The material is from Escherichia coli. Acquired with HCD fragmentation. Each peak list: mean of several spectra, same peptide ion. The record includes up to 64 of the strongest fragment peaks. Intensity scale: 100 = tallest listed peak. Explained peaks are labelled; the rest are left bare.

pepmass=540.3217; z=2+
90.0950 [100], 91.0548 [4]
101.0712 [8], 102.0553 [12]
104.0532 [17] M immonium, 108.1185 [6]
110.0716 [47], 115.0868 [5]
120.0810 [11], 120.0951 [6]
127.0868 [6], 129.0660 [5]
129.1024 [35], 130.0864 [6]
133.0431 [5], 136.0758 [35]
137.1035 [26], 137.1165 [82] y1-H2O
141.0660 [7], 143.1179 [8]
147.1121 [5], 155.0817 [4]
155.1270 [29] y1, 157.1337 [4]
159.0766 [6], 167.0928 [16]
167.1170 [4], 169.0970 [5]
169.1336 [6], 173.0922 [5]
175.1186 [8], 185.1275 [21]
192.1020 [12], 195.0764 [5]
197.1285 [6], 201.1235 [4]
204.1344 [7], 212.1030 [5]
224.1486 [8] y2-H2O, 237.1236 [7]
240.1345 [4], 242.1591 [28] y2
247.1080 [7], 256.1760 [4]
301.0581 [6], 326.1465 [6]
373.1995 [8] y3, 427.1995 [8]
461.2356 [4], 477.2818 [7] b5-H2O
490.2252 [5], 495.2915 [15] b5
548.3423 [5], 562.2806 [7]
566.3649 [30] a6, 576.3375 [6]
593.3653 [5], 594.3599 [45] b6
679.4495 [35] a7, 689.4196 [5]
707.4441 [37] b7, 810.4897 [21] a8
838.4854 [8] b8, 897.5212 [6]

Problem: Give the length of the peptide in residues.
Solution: A total of 10 residues.

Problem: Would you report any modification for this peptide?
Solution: Yes. Present: a heavy SILAC label on R1 and a heavy SILAC label on K10.

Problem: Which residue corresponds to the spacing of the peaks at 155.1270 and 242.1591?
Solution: Taking the difference yields 87.0321, in agreement with serine (S), residue mass 87.0320.

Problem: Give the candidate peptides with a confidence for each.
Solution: R[Label:13C(6)15N(4)]AVASVLMSK[Label:13C(6)15N(2)] (0.99)

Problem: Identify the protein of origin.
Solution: Bifunctional aldehyde-alcohol dehydrogenase AdhE (adhE, P0A9Q7), residues 229 to 238.

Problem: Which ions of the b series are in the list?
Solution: b5, b6, b7 and b8.

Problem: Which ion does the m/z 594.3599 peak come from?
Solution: Identity of m/z 594.3599: b6 - the first 6 residues (RAVASV), charge 1+.